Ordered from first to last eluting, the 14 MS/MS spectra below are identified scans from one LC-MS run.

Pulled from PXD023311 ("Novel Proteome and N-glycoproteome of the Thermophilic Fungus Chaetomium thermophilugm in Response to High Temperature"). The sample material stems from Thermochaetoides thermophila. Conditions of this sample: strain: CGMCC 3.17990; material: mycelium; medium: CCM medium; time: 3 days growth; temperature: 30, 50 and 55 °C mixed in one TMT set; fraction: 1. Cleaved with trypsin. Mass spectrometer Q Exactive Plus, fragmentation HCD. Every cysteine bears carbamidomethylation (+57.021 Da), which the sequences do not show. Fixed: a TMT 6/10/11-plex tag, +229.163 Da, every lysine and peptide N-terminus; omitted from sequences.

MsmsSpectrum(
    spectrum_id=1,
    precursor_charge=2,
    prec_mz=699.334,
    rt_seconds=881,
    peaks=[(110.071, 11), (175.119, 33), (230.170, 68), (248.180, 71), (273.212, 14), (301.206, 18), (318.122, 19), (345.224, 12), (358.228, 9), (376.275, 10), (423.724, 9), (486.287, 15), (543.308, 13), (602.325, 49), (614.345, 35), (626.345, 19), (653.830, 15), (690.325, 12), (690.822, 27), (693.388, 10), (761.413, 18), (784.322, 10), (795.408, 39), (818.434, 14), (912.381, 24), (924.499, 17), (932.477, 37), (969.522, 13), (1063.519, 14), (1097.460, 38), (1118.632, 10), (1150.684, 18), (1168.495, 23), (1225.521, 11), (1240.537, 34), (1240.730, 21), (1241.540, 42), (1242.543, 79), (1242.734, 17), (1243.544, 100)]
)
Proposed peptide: AGQGAFGNMCR (prob. 99%)
Residues the ladder does not order: none
Explained peaks:
y1+ 175.119
cleaved tag 230.170
a1+ 273.212
b1+ 301.206
y2-NH3+ 318.122
b2+ 358.228
b3+ 486.287
b4+ 543.308
b5+ 614.345
precursor-H2O++ 690.325
precursor-NH3++ 690.822
b6+ 761.413
y6+ 784.322
b7+ 818.434
y8+ 912.381
b8+ 932.477
b9+ 1063.519
y10+ 1097.460

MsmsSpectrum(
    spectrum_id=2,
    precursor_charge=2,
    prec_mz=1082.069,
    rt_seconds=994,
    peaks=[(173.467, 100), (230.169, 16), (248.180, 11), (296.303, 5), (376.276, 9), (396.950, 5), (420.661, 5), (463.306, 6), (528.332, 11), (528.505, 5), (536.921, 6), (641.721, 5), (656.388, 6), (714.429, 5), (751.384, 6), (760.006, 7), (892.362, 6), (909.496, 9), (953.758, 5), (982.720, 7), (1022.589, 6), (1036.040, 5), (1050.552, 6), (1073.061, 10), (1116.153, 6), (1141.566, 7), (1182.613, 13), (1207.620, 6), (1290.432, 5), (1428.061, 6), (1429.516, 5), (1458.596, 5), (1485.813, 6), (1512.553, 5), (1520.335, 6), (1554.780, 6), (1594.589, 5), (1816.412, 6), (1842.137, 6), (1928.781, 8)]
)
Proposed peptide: GIQGATSHCLGQNFSK (prob. 90%)
Residues the ladder does not order: G1-Q3, G4-A5, T6-H8, G11-F14
Explained peaks:
cleaved tag 230.169
y1+ 376.276
y2+ 463.306
b3+ 528.332
b5+ 656.388
y6+ 909.496
y7+ 1022.589
precursor-H2O++ 1073.061
b9+ 1141.566
y8+ 1182.613

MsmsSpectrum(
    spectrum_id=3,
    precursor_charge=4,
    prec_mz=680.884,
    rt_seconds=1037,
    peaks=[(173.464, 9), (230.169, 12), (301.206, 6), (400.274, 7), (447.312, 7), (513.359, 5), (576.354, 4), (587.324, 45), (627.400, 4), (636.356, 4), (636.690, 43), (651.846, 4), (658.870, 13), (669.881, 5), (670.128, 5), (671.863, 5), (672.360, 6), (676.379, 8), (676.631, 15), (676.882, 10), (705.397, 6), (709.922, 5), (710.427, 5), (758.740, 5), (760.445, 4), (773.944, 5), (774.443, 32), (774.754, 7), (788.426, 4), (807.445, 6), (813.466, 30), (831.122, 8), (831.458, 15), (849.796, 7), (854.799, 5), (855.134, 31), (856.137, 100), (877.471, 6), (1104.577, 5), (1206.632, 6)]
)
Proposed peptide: AVINADTFKEPSQREEAK (prob. 99%)
Residues the ladder does not order: A5-D6, T7-K9, P11-R14, A17-K18
Explained peaks:
cleaved tag 230.169
b1+ 301.206
b2+ 400.274
y2+ 447.312
b3+ 513.359
y3+ 576.354
y8++ 587.324
b4+ 627.400
y12+++ 636.690
y9++ 651.846
precursor-H2O++++ 676.379
precursor-NH3++++ 676.631
precursor-NH3++++ M+1 676.882
y4+ 705.397
b9++ 709.922
b9++ M+1 710.427
b16+++ 758.740
b10++ 774.443
y17+++ 807.445
b6+ 813.466
y15++ 1104.577

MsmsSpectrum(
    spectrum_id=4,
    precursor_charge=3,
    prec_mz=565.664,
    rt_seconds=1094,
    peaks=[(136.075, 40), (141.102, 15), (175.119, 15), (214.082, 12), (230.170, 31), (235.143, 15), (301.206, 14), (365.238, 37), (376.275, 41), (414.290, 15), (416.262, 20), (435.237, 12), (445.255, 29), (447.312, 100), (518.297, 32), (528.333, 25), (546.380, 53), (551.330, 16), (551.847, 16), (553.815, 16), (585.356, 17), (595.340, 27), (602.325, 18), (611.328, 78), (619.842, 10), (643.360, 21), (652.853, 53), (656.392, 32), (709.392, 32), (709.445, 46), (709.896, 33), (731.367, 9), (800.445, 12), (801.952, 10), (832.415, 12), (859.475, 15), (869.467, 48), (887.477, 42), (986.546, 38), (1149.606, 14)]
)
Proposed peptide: IGQGASGSVYVAK (prob. 99%)
Residues the ladder does not order: I1-Q3, S6-G7
Explained peaks:
immonium Y 136.075
cleaved tag 230.170
y1+ 376.275
y2+ 447.312
b3+ 528.333
y3+ 546.380
b4+ 585.356
b5+ 656.392
y4+ 709.445
b7+ 800.445
b8-H2O+ 869.467
b8+ 887.477
b9+ 986.546
b10+ 1149.606

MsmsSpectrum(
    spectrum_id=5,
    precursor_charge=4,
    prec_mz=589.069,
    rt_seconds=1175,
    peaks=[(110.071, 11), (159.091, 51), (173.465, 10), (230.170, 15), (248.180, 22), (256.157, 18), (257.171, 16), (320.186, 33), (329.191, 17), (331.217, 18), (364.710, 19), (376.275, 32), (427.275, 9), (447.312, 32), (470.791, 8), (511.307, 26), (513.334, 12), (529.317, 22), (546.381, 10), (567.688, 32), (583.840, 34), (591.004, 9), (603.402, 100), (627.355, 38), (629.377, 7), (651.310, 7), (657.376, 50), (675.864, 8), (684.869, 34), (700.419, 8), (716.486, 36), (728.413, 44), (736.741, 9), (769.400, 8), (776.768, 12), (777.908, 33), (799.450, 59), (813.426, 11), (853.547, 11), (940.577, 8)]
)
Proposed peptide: TPTQAAWDSPESHIGVAK (prob. 99%)
Residues the ladder does not order: P2-T3, P10-E11
Explained peaks:
immonium H 110.071
immonium W 159.091
cleaved tag 230.170
b1+ 331.217
y1+ 376.275
y6++ 427.275
y2+ 447.312
y7++ 470.791
b3-H2O+ 511.307
b3+ 529.317
y3+ 546.381
y9++ 583.840
y4+ 603.402
y10++ 627.355
a4+ 629.377
b4+ 657.376
y11-H2O++ 675.864
y11++ 684.869
a5+ 700.419
y5+ 716.486
b5+ 728.413
y12-NH3++ 769.400
y12++ 777.908
b6+ 799.450
y13++ 813.426
y6+ 853.547
y7+ 940.577

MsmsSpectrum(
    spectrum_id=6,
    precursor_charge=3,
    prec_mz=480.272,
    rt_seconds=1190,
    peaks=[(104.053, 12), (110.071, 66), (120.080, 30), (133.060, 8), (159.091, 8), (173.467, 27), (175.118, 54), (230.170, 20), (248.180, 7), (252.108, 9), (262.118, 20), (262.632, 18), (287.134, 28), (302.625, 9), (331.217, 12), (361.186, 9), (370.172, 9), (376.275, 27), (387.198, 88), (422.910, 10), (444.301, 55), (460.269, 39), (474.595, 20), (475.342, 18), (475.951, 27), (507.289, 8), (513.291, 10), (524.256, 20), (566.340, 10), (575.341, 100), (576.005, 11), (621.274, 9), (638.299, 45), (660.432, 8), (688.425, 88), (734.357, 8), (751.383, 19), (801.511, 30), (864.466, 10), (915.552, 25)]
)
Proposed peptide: TLMLLNHPDR (prob. 99%)
Residues the ladder does not order: P8-D9
Explained peaks:
immonium M 104.053
immonium H 110.071
y1+ 175.118
cleaved tag 230.170
internal NH 252.108
y4++ 262.632
b1+ 331.217
y3-NH3+ 370.172
y3+ 387.198
b2+ 444.301
precursor-NH3+++ 474.595
y4+ 524.256
b3+ 575.341
y5-NH3+ 621.274
y5+ 638.299
a4+ 660.432
b4+ 688.425
y6-NH3+ 734.357
y6+ 751.383
b5+ 801.511
y7+ 864.466
b6+ 915.552

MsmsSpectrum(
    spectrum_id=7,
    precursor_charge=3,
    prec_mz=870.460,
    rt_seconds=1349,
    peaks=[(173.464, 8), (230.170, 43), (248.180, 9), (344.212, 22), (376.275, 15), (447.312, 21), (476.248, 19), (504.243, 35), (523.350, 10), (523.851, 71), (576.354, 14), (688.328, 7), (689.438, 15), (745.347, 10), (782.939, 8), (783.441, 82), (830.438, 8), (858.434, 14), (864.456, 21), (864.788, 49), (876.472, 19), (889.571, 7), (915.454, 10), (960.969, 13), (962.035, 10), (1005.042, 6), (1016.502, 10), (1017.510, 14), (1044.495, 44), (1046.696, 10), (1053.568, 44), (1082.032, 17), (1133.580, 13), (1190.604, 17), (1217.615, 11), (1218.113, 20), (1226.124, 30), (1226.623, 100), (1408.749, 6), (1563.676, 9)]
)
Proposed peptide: NCPSGLGEPCFDKLEAK (prob. 99%)
Residues the ladder does not order: P9-D12
Explained peaks:
cleaved tag 230.170
b1+ 344.212
y1+ 376.275
y2+ 447.312
a2+ 476.248
b2+ 504.243
y5++ 523.851
y3+ 576.354
b4+ 688.328
y4+ 689.438
b5+ 745.347
y9++ 783.441
a6+ 830.438
b6+ 858.434
precursor-H2O+++ 864.456
precursor-NH3+++ 864.788
y11++ 876.472
b7+ 915.454
b13++ 960.969
y14++ 1005.042
a8+ 1016.502
b14++ 1017.510
b8+ 1044.495
y5+ 1046.696
y15++ 1053.568
b15++ 1082.032
y16++ 1133.580
b12+ 1563.676

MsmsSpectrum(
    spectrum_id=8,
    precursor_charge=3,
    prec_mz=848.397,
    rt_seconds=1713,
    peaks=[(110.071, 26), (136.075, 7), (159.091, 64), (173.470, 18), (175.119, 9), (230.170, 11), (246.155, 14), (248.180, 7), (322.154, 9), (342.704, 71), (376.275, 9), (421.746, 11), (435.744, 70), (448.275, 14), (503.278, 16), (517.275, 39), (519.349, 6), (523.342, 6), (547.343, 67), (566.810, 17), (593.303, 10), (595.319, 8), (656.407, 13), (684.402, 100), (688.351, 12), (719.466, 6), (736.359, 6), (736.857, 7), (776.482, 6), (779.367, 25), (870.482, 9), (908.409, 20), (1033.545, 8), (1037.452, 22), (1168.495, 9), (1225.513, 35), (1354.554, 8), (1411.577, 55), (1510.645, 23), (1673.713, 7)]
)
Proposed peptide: AFVHWYVGEGMEEGEFAEAR (prob. 99%)
Residues the ladder does not order: A1-F2, G14-E15, F16-E18
Explained peaks:
immonium H 110.071
immonium Y 136.075
immonium W 159.091
y1+ 175.119
cleaved tag 230.170
y2+ 246.155
b4++ 342.704
b5++ 435.744
b2+ 448.275
b6++ 517.275
a3+ 519.349
b3+ 547.343
b7++ 566.810
y5+ 593.303
b8++ 595.319
a4+ 656.407
b4+ 684.402
b10++ 688.351
y7+ 779.367
b5+ 870.482
y8+ 908.409
b6+ 1033.545
y9+ 1037.452
y10+ 1168.495
y11+ 1225.513
y12+ 1354.554
y13+ 1411.577
y14+ 1510.645
y15+ 1673.713

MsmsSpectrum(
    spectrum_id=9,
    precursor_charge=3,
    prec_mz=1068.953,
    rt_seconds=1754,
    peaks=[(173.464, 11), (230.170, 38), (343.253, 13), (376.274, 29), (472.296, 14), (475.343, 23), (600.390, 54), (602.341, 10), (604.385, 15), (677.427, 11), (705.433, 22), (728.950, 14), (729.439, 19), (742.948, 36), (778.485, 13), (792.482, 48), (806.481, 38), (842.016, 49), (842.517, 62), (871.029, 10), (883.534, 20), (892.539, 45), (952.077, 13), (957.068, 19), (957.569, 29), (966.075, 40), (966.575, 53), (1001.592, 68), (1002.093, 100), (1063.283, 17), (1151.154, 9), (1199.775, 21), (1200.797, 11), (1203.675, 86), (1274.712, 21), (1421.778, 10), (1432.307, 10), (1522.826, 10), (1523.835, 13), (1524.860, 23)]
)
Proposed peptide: IETGVLKPGMVVTFAPSNVTTEVK (prob. 99%)
Residues the ladder does not order: T3-V5, P8-G9, P16-V19
Explained peaks:
cleaved tag 230.170
b1+ 343.253
y1+ 376.274
b2+ 472.296
y2+ 475.343
b7++ 600.390
y9++ 602.341
y3+ 604.385
b9++ 677.427
y4+ 705.433
b5+ 729.439
b10++ 742.948
b11++ 792.482
y5+ 806.481
b12++ 842.016
b6+ 842.517
b13-H2O++ 883.534
b13++ 892.539
b14-H2O++ 957.068
b14-NH3++ 957.569
b14++ 966.075
b14++ M+1 966.575
b15++ 1001.592
b15++ M+1 1002.093
precursor-NH3+++ 1063.283
b7+ 1199.775
y9+ 1203.675
y10+ 1274.712
y11+ 1421.778
y12+ 1522.826
y12+ M+1 1523.835

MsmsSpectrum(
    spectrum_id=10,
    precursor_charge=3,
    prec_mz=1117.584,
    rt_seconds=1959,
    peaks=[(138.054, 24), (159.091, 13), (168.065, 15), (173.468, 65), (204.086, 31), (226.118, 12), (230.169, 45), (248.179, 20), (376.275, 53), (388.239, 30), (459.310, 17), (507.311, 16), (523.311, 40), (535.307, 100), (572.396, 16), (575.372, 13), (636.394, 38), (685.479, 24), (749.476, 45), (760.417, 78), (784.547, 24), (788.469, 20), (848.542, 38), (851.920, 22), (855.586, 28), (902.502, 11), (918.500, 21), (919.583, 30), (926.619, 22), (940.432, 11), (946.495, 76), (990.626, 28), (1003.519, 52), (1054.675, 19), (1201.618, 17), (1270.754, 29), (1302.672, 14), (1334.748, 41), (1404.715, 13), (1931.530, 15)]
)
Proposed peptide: SAFPQWGPTTTGGNASQVTDGAAAVLLM[Oxidation]K (prob. 99%)
Residues the ladder does not order: S1-A2, P4-Q5, P8-T9, T11-V18, T19-A22
Explained peaks:
immonium W 159.091
internal PQ 226.118
cleaved tag 230.169
y1+ 376.275
b2+ 388.239
y2-CH4SO+ 459.310
a3+ 507.311
y2+ 523.311
b3+ 535.307
y3-CH4SO+ 572.396
y3+ 636.394
y4-CH4SO+ 685.479
y4+ 749.476
b5+ 760.417
y5-CH4SO+ 784.547
y5+ 848.542
y6-CH4SO+ 855.586
a6+ 918.500
y6+ 919.583
y7-CH4SO+ 926.619
b6+ 946.495
y7+ 990.626
b7+ 1003.519
y9-CH4SO+ 1054.675
b9+ 1201.618
y11-CH4SO+ 1270.754
b10+ 1302.672
y11+ 1334.748

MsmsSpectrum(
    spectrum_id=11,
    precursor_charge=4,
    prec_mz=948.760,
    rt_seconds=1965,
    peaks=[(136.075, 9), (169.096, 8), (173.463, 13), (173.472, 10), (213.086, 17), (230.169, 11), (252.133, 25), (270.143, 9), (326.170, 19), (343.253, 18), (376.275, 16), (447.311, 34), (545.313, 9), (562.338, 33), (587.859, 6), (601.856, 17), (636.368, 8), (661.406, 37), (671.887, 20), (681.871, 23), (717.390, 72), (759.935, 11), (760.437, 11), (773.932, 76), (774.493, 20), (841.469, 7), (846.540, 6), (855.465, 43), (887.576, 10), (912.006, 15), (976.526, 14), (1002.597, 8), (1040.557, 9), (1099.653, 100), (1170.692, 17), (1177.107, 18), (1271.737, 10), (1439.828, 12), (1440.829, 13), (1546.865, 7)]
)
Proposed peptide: IPVLGHADGLCAIYLEQSADPATAPDIIVDAK (prob. 99%)
Residues the ladder does not order: P2-H6, A7-G9, S18-D20
Explained peaks:
immonium Y 136.075
internal PA 169.096
internal DP 213.086
cleaved tag 230.169
internal PAT-H2O 252.133
internal PAT 270.143
internal PDI 326.170
b1+ 343.253
y1+ 376.275
y2+ 447.311
b9++ 545.313
y3+ 562.338
b10++ 601.856
y10++ 636.368
y4+ 661.406
y11++ 671.887
b11++ 681.871
b12++ 717.390
b13++ 773.932
y5+ 774.493
b6+ 846.540
b14++ 855.465
y6+ 887.576
b15++ 912.006
b16++ 976.526
y7+ 1002.597
b17++ 1040.557
y8+ 1099.653
y9+ 1170.692
b20++ 1177.107
y10+ 1271.737
y12+ 1439.828
y12+ M+1 1440.829
b13+ 1546.865

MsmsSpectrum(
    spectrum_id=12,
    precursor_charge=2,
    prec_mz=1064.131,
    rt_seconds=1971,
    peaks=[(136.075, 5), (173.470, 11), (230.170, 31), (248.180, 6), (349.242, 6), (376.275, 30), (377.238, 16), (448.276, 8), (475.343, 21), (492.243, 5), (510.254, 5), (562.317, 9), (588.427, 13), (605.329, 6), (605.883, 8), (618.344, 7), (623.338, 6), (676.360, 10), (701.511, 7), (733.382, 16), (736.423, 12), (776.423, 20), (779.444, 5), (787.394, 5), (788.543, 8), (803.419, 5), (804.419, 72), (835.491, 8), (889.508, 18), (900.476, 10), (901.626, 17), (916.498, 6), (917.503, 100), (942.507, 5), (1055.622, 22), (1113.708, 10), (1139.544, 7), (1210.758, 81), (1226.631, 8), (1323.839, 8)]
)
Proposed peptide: FANNGALPPDLSLIVK (prob. 99%)
Residues the ladder does not order: P9-D10
Explained peaks:
cleaved tag 230.170
a1+ 349.242
y1+ 376.275
b1+ 377.238
b2+ 448.276
y2+ 475.343
internal PPDLS 510.254
b3+ 562.317
y3+ 588.427
y9++ 605.883
internal PPDLSL 623.338
b4+ 676.360
y4+ 701.511
b5+ 733.382
a6+ 776.423
b6-NH3+ 787.394
y5+ 788.543
b6+ 804.419
a7+ 889.508
b7-NH3+ 900.476
y6+ 901.626
b7+ 917.503
precursor-NH3++ 1055.622
y8+ 1113.708
y9+ 1210.758
b10+ 1226.631
y10+ 1323.839

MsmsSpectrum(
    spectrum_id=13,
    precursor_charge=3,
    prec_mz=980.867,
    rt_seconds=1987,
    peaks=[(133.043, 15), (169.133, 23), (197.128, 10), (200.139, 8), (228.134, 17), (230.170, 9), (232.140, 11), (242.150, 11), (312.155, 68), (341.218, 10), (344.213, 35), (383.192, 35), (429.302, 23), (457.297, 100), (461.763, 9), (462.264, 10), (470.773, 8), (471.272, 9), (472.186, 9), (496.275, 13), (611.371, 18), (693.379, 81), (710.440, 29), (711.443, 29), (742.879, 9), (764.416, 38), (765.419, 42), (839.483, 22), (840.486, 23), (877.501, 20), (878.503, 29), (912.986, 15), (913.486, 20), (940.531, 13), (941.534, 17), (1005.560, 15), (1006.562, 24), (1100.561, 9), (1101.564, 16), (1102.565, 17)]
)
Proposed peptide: NIPGVETCPVDALNLLQLAPGGHLGR (prob. 90%)
Residues the ladder does not order: P3-G4, P9-L16, P20-L24, G25-R26
Explained peaks:
immonium C(cam) 133.043
internal PV-CO 169.133
internal PV 197.128
internal LN-CO 200.139
internal LN 228.134
cleaved tag 230.170
y2+ 232.140
internal LQ 242.150
internal PVD 312.155
internal LNL 341.218
b1+ 344.213
internal PGVE 383.192
a2+ 429.302
b2+ 457.297
internal CPVD 472.186
internal PVDAL 496.275
b4+ 611.371
y7+ 693.379
b5+ 710.440
y8+ 764.416
b6+ 839.483
b6+ M+1 840.486
y9+ 877.501
b7+ 940.531
y10+ 1005.560
b8+ 1100.561

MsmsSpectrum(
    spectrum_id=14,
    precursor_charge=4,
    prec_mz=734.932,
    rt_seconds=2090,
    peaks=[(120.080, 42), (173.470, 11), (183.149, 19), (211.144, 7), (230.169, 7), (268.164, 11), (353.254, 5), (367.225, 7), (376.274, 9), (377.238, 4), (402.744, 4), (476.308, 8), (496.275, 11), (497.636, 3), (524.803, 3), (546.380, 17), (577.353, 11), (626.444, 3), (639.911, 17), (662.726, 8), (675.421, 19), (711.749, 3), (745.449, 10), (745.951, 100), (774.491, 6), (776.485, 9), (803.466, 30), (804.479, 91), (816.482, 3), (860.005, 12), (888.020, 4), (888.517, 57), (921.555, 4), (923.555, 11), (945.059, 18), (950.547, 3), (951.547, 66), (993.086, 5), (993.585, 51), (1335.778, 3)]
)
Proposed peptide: FVTVGAFPIGIDPDKFVEGLK (prob. 99%)
Residues the ladder does not order: V4-A6, P13-D14, G19-L20
Explained peaks:
immonium F 120.080
internal PI-CO 183.149
internal PI 211.144
cleaved tag 230.169
internal PIG 268.164
y1+ 376.274
b1+ 377.238
b2+ 476.308
internal PIGID 496.275
y9+++ 497.636
y3+ 546.380
b3+ 577.353
y7++ 639.911
y14+++ 662.726
y4+ 675.421
y15+++ 711.749
y9++ 745.951
y5+ 774.491
a6+ 776.485
y10++ 803.466
b6+ 804.479
internal PDKFV 816.482
y11++ 860.005
y12++ 888.517
y6+ 921.555
a7+ 923.555
y13++ 945.059
b7+ 951.547
y14++ 993.585